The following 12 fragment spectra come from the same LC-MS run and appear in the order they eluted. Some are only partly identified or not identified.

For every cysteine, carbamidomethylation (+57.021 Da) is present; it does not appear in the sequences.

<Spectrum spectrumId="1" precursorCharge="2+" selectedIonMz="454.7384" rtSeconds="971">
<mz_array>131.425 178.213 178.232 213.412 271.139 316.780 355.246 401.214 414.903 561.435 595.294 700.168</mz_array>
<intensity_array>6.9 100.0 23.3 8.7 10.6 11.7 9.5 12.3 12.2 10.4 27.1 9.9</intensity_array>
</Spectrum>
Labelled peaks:
401.214  y(3) +PER
595.294  y(5) +GH
Best match: AK(gg)GHPER
Estimated confidence: probable
Monoisotopic mass: 907.4624 Da; Stretches of unproven order: A1-K2, G3-H4, P5-R7

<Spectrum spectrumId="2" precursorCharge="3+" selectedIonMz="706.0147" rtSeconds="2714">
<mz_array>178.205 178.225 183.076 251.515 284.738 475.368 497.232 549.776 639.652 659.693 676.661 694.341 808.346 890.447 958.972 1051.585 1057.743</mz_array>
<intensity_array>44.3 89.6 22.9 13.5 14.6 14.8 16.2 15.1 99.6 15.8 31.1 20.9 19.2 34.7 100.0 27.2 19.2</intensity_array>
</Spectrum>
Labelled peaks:
1051.585  y(7)
890.447  y(13)^2+
958.972  y(14)^2+ +H
639.652  y(14)^3+
808.346  b(7)
183.076  b(2)-NH3
Best match: AQHEDQVEQYK(gg)KELEK
Estimated confidence: uncertain
Competing matches: AQHEDQVEQYKK(gg)ELEK (outside chance)
Same sequence; the site is what is uncertain.

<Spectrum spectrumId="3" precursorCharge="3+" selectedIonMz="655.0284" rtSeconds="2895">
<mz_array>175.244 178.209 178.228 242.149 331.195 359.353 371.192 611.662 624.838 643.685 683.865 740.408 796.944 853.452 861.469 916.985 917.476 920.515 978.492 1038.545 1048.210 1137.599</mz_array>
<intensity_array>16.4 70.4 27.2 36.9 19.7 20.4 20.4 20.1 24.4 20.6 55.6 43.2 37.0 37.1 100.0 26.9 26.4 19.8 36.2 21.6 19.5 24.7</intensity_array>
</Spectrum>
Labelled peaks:
1038.545  y(7)
1137.599  y(8) +V
683.865  y(10)^2+ +TQ
740.408  y(11)^2+ +L
796.944  y(12)^2+ +I
861.469  y(13)^2+ +E
242.149  b(2) +IQ
371.192  b(3) +E
624.838  y(9)-NH3^2+
916.985  y(14)-NH3^2+
Best match: IQEILTQVK(gg)QHQQQK
Estimated confidence: favoured
Competing matches: IQEILTQVKQHQQQK(gg) (outside chance)
Same sequence; the site is what is uncertain.

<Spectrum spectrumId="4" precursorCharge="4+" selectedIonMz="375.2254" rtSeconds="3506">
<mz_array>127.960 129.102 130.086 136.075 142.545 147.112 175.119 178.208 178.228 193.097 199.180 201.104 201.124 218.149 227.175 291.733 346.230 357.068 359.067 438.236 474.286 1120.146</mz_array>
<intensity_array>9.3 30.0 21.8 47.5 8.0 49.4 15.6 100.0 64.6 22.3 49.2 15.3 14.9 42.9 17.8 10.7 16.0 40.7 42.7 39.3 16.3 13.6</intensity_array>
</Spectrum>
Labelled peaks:
147.112  y(1) +K
218.149  y(2) +A
438.236  y(4) +GY
227.175  b(2) +II
474.286  b(7)^2+
129.102  y(1)-H2O
130.086  y(1)-NH3
201.124  y(2)-NH3
199.180  a(2)
136.075  Y immonium
Best match: IIHK(gg)IIDLGYAK
Estimated confidence: favoured
Competing matches: LIHK(gg)IIDLGYAK (outside chance)
Mass alone cannot separate the I and L versions.

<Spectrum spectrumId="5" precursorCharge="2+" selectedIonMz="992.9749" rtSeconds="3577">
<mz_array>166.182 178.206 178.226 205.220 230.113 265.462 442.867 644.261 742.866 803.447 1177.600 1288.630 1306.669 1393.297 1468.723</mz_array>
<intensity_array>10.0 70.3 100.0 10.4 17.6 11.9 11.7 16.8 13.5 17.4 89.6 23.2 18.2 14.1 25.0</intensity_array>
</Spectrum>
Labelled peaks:
803.447  y(5)
1177.600  y(8) +PYN
1468.723  y(10) +YQ
1288.630  y(9)-NH3
Best match: ADTQTYQPYNK(gg)DWIK
Estimated confidence: uncertain
Competing matches: ADTQTYQPYNKDWIK(gg) (outside chance)
Same sequence; the site is what is uncertain.

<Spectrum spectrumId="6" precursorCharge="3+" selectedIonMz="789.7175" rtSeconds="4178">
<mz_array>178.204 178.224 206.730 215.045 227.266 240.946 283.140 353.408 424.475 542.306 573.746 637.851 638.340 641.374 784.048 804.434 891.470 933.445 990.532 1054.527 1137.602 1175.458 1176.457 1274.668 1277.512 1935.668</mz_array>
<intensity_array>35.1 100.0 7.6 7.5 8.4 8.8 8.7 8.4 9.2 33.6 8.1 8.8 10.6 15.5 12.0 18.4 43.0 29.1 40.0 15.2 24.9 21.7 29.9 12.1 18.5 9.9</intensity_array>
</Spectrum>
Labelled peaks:
542.306  y(5)
641.374  y(6) +V
804.434  y(7) +Y
891.470  y(8) +S
990.532  y(9) +V
1137.602  y(10) +F
1274.668  y(11) +H
933.445  y(16)^2+
1054.527  y(17)^2+ +K(gg)
784.048  p-NH3^3+
Best match: TSAK(gg)EEDAFHFVSYVPVNGR
Estimated confidence: probable
Monoisotopic mass: 2366.1291 Da; Stretches of unproven order: T1-A3, E5-F9, P16-R20

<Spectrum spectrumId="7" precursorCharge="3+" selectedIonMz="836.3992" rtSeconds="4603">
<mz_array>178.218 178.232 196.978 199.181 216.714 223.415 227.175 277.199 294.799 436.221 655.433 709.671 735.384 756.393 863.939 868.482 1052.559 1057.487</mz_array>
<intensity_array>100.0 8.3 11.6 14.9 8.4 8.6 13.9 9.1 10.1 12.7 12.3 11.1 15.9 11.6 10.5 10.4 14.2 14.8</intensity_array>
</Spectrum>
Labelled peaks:
436.221  y(4)
735.384  y(6) +GK(gg)
1052.559  y(9) +GFL
227.175  b(2) +LL
199.181  a(2)
Best match: LLAEM(ox)DSQFDSTTGFLGK(gg)TMGK
Estimated confidence: uncertain

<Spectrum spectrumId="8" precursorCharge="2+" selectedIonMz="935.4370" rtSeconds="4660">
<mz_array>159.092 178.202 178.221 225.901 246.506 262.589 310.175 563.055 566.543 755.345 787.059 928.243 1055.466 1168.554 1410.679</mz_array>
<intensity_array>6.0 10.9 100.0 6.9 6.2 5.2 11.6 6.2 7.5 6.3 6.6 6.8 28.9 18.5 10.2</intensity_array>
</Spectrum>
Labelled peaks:
310.175  y(2) +YK
1055.466  y(8)
1168.554  y(9) +L
1410.679  y(10) +K(gg)
159.092  W immonium
Best match: DGTWK(gg)LWDTDVEYK
Estimated confidence: probable
Monoisotopic mass: 1868.8581 Da; Stretches of unproven order: D1-W4, W7-E12, Y13-K14

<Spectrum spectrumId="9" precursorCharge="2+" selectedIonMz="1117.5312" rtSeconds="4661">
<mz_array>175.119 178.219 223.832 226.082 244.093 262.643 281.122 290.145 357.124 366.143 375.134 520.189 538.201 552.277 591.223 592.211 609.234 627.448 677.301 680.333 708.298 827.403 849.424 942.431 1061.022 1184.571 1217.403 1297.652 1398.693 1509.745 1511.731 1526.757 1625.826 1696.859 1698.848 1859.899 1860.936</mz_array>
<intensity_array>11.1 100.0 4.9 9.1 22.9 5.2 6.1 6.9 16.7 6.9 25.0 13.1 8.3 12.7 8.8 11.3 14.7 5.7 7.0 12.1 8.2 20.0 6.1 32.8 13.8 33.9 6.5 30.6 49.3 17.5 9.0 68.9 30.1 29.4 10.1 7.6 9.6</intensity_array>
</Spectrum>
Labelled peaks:
175.119  y(1) +R
290.145  y(2) +D
552.277  y(4) +YV
680.333  y(5) +Q
827.403  y(6) +F
942.431  y(7) +D
1184.571  y(8) +K(gg)
1297.652  y(9) +L
1398.693  y(10) +T
1526.757  y(11) +Q
1625.826  y(12) +V
1696.859  y(13) +A
1859.899  y(14) +Y
244.093  b(2) +EN
375.134  b(3) +M
538.201  b(4) +Y
609.234  b(5) +A
708.298  b(6) +V
1509.745  y(11)-NH3
226.082  b(2)-H2O
357.124  b(3)-H2O
520.189  b(4)-H2O
591.223  b(5)-H2O
592.211  b(5)-NH3
Best match: ENMYAVQTLK(gg)DFQYVDR
Estimated confidence: secure
Monoisotopic mass: 2233.0474 Da; Stretches of unproven order: E1-N2, Y14-V15

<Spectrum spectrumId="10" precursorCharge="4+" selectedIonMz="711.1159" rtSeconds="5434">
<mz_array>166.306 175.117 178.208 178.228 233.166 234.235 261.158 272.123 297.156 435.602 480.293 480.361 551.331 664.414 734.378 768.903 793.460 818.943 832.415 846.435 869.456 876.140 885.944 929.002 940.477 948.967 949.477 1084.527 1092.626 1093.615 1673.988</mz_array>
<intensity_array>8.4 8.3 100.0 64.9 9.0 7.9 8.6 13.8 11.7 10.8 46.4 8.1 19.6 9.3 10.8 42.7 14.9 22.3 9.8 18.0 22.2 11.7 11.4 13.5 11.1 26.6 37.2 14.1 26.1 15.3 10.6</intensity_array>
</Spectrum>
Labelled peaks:
480.293  y(4)
551.331  y(5) +A
664.414  y(6) +L
793.460  y(7) +E
1092.626  y(9) +GK(gg)
768.903  y(13)^2+
948.967  y(16)^2+ +CTV
1084.527  y(19)^2+ +DGV
846.435  b(8)
297.156  b(3)-H2O
272.123  int(VDG)
949.477  y(16)^2+ 13C
Best match: VSQFLVDGVCTVANCVGK(gg)ELAPHVK
Estimated confidence: probable
Monoisotopic mass: 2840.4313 Da; Stretches of unproven order: V1-V6, D7-G8, C10-V12, A13-V16, G17-K18, P22-K25

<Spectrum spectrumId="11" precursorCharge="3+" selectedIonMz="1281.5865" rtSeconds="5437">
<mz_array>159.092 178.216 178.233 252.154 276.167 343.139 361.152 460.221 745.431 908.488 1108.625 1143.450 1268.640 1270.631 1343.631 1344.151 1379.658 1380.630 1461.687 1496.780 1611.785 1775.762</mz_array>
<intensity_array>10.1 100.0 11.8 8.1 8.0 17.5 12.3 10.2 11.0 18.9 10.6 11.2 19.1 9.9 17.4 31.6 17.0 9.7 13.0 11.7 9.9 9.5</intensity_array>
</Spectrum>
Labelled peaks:
276.167  y(2) +TR
745.431  y(5) +NLK(gg)
908.488  y(6) +Y
1108.625  y(8) +SI
1268.640  y(9) +C
1343.631  y(23)^2+
361.152  b(3) +SSW
460.221  b(4) +V
343.139  b(3)-H2O
1775.762  b(31)-NH3^2+
159.092  W immonium
Best match: SSWVMTCAYAPSGNYVACGGLDNICSIYNLK(gg)TR
Estimated confidence: probable
Monoisotopic mass: 3841.7321 Da; Stretches of unproven order: S1-W3, M5-A10, P11-I24, S26-I27, N29-K31, T32-R33

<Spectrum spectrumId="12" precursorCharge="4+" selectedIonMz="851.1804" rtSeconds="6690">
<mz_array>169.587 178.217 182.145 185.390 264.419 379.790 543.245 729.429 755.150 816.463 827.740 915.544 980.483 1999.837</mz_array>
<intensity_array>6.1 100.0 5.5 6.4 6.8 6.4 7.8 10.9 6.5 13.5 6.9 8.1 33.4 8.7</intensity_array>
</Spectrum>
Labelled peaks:
729.429  y(6)
816.463  y(7) +S
915.544  y(8) +V
980.483  y(16)^2+
543.245  b(5)
Best match: DDIQALDIFLANLPEAK(gg)CSEEVSPMQLIK
Estimated confidence: uncertain

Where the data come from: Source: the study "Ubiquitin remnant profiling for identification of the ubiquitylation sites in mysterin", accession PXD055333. The sample was obtained from Homo sapiens. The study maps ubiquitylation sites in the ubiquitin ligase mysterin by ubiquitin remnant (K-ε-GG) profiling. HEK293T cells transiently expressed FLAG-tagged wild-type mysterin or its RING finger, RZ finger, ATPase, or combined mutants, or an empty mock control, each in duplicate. Conditions of this sample: strain: HEK293T; material: cells; genotype: mysterin RZ finger mutant (H4509A) overexpression; extract: K-ε-GG ubiquitin remnant peptide enrichment. Digestion of the proteins employed trypsin. Peptides were fragmented with HCD and the spectra were recorded on Orbitrap Fusion Lumos.